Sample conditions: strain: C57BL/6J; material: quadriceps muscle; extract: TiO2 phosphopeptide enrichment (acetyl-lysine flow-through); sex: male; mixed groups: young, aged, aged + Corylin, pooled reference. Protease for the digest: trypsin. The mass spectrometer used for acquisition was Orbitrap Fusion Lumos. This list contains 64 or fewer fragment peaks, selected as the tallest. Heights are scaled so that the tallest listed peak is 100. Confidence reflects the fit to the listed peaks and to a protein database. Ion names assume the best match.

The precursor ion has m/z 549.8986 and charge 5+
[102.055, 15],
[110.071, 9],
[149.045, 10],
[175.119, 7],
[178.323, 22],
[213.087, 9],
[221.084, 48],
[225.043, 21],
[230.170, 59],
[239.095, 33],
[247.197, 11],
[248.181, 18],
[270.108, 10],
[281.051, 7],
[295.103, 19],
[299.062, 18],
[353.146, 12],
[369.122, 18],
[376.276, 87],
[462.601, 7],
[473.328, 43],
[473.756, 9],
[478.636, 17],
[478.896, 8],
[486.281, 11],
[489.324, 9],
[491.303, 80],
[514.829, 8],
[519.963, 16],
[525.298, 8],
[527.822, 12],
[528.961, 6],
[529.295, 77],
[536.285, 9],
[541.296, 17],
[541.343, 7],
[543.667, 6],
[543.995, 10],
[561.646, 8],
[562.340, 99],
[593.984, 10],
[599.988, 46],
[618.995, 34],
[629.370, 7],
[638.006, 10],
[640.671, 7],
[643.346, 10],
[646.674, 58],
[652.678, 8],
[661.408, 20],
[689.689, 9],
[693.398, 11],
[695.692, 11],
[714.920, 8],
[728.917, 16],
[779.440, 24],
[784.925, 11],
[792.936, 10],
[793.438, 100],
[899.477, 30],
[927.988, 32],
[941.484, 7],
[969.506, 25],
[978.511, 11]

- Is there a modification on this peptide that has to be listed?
  Yep: a TMT 6/10/11-plex tag on the N-terminus, a TMT 6/10/11-plex tag on K2 and a TMT 6/10/11-plex tag on K18.

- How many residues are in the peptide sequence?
  18 residues long.

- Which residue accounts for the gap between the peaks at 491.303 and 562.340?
  That is a gap of 71.037, so it matches alanine (A) (residue mass 71.037).

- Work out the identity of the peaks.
  m/z 376.276: y1 +K(tmt)
m/z 491.303: y2 +D
m/z 562.340: y3 +A
m/z 661.408: y4 +V
m/z 629.370: b6++
m/z 693.398: b7++ +Q
m/z 462.601: b7+++
m/z 728.917: b8++ +A
m/z 486.281: b8+++
m/z 793.438: b9++ +E
m/z 529.295: b9+++
m/z 561.646: b10+++ +P
m/z 899.477: b11++ +D
m/z 599.988: b11+++
m/z 927.988: b12++ +G
m/z 618.995: b12+++
m/z 978.511: b13++ +T
m/z 652.678: b13+++
m/z 695.692: b14+++ +E
m/z 784.925: b9-NH3++
m/z 969.506: b13-H2O++
m/z 213.087: PD internal
m/z 270.108: PDG internal
m/z 102.055: immonium E
m/z 230.170: tag ion

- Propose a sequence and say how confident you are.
  (tmt)-QK(tmt)QREEQAEPDGTEVADK(tmt), probability 0.99